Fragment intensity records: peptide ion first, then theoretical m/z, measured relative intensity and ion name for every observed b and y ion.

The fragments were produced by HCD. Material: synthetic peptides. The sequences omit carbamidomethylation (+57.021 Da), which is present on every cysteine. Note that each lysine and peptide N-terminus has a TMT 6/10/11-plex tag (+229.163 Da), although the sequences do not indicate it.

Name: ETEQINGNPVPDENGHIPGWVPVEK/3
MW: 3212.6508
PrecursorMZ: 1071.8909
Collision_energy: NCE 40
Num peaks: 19
359.213 14 b1
376.276 24 y1
460.260 9 b2
505.318 20 y2
589.303 28 b3
604.387 4 y3
701.440 100 y4
717.362 60 b4
800.508 10 y5
830.446 27 b5
944.489 24 b6
986.587 2 y6
1001.510 14 b7
1043.609 3 y7
1114.543 2 b19 2+
1115.553 55 b8
1140.661 20 y8
1212.606 8 b9
1311.674 10 b10

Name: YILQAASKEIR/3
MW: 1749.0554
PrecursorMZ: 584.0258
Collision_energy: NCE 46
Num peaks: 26
175.119 78 y1
288.203 75 y2
393.234 100 b1
417.246 5 y3
431.271 2 y5 2+
466.790 2 y6 2+
502.309 4 y7 2+
506.318 99 b2
566.338 6 y8 2+
619.402 59 b3
622.880 10 y9 2+
667.416 4 b8 2+
679.422 7 y10 2+
731.937 4 b9 2+
747.460 34 b4
774.503 5 y4
788.479 4 b10 2+
818.497 15 b5
861.536 9 y5
889.534 10 b6
932.573 12 y6
976.567 9 b7
1003.610 19 y7
1131.668 17 y8
1244.752 18 y9
1357.836 4 y10

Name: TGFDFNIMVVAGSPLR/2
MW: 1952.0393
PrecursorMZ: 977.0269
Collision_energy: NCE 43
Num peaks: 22
175.119 80 y1
288.203 3 y2
331.218 37 b1
385.256 30 y3
388.239 35 b2
472.288 14 y4
529.309 14 y5
535.308 18 b3
600.346 19 y6
650.335 100 b4
699.415 17 y7
797.403 19 b5
798.483 7 y8
911.446 73 b6
929.524 15 y9
1024.530 25 b7
1042.608 6 y10
1155.571 15 b8
1254.639 6 b9
1303.719 24 y12
1353.707 3 b10
1418.746 5 y13

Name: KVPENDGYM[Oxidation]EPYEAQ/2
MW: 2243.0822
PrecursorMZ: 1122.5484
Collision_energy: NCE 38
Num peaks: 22
147.076 25 y1
218.114 14 y2
347.156 4 y3
510.219 3 y4
587.428 100 b1
599.845 46 b7 2+
607.272 27 y5
681.377 65 b8 2+
686.497 77 b2
754.895 28 b9 2+
783.549 1 b3
819.416 26 b10 2+
867.942 6 b11 2+
912.592 10 b4
949.474 2 b12 2+
1013.995 1 b13 2+
1026.635 9 b5
1141.662 25 b6
1198.683 9 b7
1361.747 13 b8
1508.782 1 b9
1637.825 2 b10

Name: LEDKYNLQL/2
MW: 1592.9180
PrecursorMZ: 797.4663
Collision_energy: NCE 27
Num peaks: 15
260.160 4 y2
343.254 8 b1
373.245 1 y3
472.297 8 b2
472.794 5 b4 2+
554.326 6 b5 2+
587.324 28 b3
611.348 21 b6 2+
667.890 48 b7 2+
731.919 100 b8 2+
1007.609 14 y6
1122.636 3 y7
1221.688 1 b6
1251.678 3 y8
1334.772 3 b7

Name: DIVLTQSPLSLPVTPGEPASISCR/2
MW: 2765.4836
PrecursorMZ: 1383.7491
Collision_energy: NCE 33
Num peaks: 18
345.197 20 b1
458.281 36 b2
557.350 62 b3
622.298 5 y5
670.434 50 b4
771.481 27 b5
790.388 43 y7
899.540 33 b6
986.572 57 b7
1073.504 64 y10
1174.552 23 y11
1196.709 8 b9
1370.673 100 y13
1396.825 23 b11
1483.757 12 y14
1570.789 9 y15
1693.994 7 b14
1780.926 13 y17

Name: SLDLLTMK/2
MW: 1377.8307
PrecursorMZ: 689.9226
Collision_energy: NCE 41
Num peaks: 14
317.202 33 b1
376.276 33 y1
430.286 12 b2
507.316 22 y2
545.313 100 b3
608.364 28 y3
658.397 35 b4
721.448 13 y4
771.481 20 b5
834.532 13 y5
872.529 9 b6
949.559 5 y6
1003.570 2 b7
1062.643 3 y7

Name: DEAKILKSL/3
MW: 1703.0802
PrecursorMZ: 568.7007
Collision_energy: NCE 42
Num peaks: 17
132.102 4 y1
219.134 5 y2
345.197 100 b1
451.771 66 b4 2+
474.240 64 b2
508.313 61 b5 2+
545.277 29 b3
564.855 64 b6 2+
576.392 71 y3
580.413 19 y6 2+
615.931 32 y7 2+
680.452 53 y8 2+
689.476 69 y4
802.560 33 y5
902.535 13 b4
1015.619 11 b5
1128.703 6 b6

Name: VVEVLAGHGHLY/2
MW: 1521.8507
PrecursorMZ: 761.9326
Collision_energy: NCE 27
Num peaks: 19
329.239 6 b1
428.307 3 b2
432.224 10 y3
489.246 9 y4
517.813 4 b8 2+
546.324 14 b9 2+
557.350 4 b3
614.854 81 b10 2+
626.305 4 y5
656.418 6 b4
671.396 100 b11 2+
683.326 7 y6
754.363 3 y7
769.502 10 b5
867.447 4 y8
966.516 3 y9
1034.620 13 b8
1095.558 3 y10
1194.627 8 y11

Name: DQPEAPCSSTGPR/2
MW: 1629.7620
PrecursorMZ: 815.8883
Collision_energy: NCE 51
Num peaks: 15
175.119 13 y1
272.172 9 y2
329.193 10 y3
345.197 100 b1
430.241 6 y4
473.256 38 b2
517.273 4 y5
570.308 7 b3
604.305 4 y6
699.351 26 b4
764.336 1 y7
770.388 11 b5
861.388 5 y8
932.425 5 y9
1158.521 2 y11

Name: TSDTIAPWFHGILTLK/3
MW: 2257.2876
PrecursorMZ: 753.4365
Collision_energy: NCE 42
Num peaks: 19
331.218 8 b1
376.276 65 y1
418.250 4 b2
489.360 31 y2
505.832 5 y7 2+
533.277 46 b3
590.407 43 y3
634.325 70 b4
693.356 2 b10 2+
703.492 34 y4
721.867 2 b11 2+
747.409 58 b5
816.576 10 y5
818.446 100 b6
873.597 33 y6
915.498 6 b7
1010.656 7 y7
1101.578 9 b8
1248.646 5 b9

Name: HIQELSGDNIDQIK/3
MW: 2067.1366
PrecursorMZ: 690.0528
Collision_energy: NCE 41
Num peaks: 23
184.118 2 b1 2+
240.660 2 b2 2+
304.690 37 b3 2+
367.229 77 b1
369.211 58 b4 2+
376.276 100 y1
425.753 9 b5 2+
469.269 3 b6 2+
480.313 53 b2
489.360 45 y2
497.780 1 b7 2+
555.293 5 b8 2+
608.372 39 b3
617.418 26 y3
732.445 36 y4
737.414 57 b4
845.529 4 y5
850.498 15 b5
937.530 6 b6
959.572 2 y6
994.552 2 b7
1109.579 13 b8
1223.622 10 b9

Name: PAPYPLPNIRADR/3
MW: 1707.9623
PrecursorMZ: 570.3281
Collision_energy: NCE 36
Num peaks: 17
175.119 100 y1
315.688 5 y5 2+
361.183 4 y3
398.260 45 b2
421.236 17 y7 2+
495.313 5 b3
526.304 23 y9 2+
607.836 3 y10 2+
656.362 33 y11 2+
658.376 86 b4
674.901 7 b10 2+
691.881 9 y12 2+
767.933 48 b12 2+
841.464 14 y7
868.513 15 b6
954.548 4 y8
1051.601 7 y9

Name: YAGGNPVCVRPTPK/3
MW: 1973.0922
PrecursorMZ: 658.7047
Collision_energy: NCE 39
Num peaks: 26
237.168 3 y2 2+
376.276 23 y1
393.234 39 b1
414.269 6 y5 2+
463.803 6 y6 2+
464.271 18 b2
473.328 78 y2
521.292 10 b3
543.818 5 y7 2+
574.376 6 y3
578.314 15 b4
641.879 20 y9 2+
652.343 16 b10 2+
671.429 54 y4
692.357 100 b5
698.900 2 y10 2+
727.411 5 y11 2+
751.393 3 b12 2+
755.922 19 y12 2+
789.409 6 b6
791.440 35 y13 2+
888.478 19 b7
1048.508 3 b8
1086.629 5 y7
1147.577 4 b9
1282.750 6 y9